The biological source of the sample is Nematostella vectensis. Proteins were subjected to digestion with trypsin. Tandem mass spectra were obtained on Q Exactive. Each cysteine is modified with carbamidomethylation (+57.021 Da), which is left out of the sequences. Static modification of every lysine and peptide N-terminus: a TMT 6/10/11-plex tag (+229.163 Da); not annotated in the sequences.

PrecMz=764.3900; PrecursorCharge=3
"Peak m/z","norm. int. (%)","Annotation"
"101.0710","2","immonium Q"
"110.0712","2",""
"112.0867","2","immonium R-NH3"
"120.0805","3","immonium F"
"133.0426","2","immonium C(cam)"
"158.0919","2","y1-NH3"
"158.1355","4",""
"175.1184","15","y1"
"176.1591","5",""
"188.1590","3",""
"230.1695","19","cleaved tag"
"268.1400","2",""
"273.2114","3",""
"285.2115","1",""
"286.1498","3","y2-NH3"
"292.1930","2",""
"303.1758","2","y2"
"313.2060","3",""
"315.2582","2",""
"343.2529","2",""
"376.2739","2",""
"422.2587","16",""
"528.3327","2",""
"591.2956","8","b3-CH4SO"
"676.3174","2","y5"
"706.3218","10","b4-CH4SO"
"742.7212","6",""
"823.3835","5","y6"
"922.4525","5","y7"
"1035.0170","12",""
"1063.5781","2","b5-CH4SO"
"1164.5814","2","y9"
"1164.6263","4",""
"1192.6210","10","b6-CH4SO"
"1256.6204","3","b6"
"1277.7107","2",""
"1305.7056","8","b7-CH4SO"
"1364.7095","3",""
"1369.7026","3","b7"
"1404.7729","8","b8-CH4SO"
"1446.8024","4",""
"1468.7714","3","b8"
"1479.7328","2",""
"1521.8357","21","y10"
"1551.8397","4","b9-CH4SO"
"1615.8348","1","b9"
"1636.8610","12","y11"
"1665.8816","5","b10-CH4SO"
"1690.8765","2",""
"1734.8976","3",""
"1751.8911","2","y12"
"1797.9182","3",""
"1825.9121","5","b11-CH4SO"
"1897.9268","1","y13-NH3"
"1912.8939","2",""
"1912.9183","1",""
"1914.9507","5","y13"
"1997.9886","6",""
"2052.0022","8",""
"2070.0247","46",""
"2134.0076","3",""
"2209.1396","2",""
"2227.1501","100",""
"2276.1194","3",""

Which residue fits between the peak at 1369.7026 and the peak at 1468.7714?
Difference 99.0688, in line with valine (V) (residue mass 99.0684).

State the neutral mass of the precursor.
Neutral mass = 3 × (m/z − 1.00728) = 2290.148 Da.

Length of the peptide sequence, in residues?
It contains 14 residues.

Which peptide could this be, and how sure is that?
M(+15.99)YDDKEIVFNCVQR
Estimated confidence: near certain